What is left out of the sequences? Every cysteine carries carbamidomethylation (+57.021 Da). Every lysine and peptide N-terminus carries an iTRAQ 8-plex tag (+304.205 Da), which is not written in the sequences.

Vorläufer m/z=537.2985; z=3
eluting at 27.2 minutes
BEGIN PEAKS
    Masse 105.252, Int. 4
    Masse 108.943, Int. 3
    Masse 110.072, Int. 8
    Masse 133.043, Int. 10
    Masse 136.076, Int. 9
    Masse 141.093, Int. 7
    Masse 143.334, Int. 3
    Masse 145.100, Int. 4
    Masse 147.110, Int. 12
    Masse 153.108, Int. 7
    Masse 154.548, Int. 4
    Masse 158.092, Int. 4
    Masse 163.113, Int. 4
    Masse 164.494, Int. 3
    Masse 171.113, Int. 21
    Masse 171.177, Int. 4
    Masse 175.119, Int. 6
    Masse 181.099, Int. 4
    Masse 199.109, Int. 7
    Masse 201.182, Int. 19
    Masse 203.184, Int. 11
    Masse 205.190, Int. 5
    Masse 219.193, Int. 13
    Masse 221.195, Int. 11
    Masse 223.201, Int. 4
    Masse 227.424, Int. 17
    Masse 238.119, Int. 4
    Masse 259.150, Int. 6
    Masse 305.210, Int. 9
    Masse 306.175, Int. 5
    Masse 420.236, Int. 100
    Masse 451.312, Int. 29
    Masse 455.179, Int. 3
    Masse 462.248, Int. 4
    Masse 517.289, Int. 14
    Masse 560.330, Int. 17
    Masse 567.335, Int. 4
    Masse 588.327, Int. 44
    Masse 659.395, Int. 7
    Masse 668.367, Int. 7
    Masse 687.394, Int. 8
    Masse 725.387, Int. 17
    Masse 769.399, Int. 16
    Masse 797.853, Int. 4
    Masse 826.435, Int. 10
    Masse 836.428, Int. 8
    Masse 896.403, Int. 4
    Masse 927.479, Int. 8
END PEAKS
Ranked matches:
1) DPAVPTGGCK (0.99)
Calculated monoisotopic mass: 1608.8755 Da
Measured neutral mass: 1608.874 Da
Residues the ladder does not order: none
Peaks accounted for:
ion	m/z
b1	420.236
b3	588.327
y1	451.312
internal-AV	171.113
y4	725.387
a3	560.330
b2	517.289
immonium C(cam)	133.043
y5	826.435
intact tag	305.210
b4	687.394
y3	668.367
a4	659.395
y2^2	306.175
y6^2	462.248

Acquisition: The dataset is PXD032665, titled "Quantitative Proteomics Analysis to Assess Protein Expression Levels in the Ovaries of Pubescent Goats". Material from Capra hircus was analysed. Sample conditions: strain: Anhui white goat; material: ovary; itraq mix: prepubertal and pubertal ovaries. Protease used: trypsin. The instrument in this experiment was Q Exactive HF.